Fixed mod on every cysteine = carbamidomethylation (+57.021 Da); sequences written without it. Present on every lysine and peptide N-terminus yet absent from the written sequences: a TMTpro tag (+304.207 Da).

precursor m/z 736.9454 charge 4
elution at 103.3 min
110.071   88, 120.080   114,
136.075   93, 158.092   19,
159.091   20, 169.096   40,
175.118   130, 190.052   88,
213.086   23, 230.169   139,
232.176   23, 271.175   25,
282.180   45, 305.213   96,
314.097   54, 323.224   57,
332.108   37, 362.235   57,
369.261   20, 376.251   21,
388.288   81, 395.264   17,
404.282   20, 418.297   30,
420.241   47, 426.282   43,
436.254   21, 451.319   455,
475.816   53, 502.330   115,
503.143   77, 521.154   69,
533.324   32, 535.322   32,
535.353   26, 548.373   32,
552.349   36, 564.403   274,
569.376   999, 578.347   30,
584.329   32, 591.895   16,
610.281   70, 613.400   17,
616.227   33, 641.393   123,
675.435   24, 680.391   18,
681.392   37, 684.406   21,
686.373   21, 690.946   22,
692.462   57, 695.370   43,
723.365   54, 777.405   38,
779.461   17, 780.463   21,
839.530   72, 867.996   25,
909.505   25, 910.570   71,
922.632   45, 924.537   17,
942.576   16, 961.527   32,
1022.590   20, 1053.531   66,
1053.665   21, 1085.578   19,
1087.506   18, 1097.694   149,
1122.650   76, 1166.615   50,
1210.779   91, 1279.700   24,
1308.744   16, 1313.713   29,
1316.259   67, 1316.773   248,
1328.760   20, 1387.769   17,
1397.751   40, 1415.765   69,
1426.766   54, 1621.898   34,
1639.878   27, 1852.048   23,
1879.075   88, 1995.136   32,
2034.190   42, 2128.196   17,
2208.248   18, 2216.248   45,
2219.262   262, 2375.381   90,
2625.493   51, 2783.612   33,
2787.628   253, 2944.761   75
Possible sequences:
  KNVFIIGATNRPDIIDPAILR (near certain)
Elemental formula: C122[13C]14H228N32[15N]4O35
Monoisotopic mass: 2943.7519 Da
Precursor mass error: +0.2 ppm
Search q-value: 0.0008
Protein match: Transitional endoplasmic reticulum ATPase (Vcp, Q01853)
Taxon: Mus musculus
Order taken from the database: A8-R11, P12-D13, P17-L20
Ions assigned:
120.080 imm. F
158.092 y1-17
175.118 y1
271.175 y2-17
282.180 PAI internal
305.213 cleaved tag
369.261 b1^2
395.264 PAIL internal
426.282 b2^2
475.816 b3^2
552.349 y5-17
569.376 y5
684.406 y6
690.946 b7^2
780.463 y7-17
867.996 y16^2
910.570 y8
922.632 a3
924.537 y17^2
1097.694 b4
1122.650 y10
1210.779 b5
1621.898 y15
1995.136 y18
2208.248 y20
2944.761 precursor

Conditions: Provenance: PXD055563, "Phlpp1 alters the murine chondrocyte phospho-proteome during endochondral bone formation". The sample material stems from Mus musculus. Digestion was done with trypsin. MS used: Orbitrap Fusion Lumos.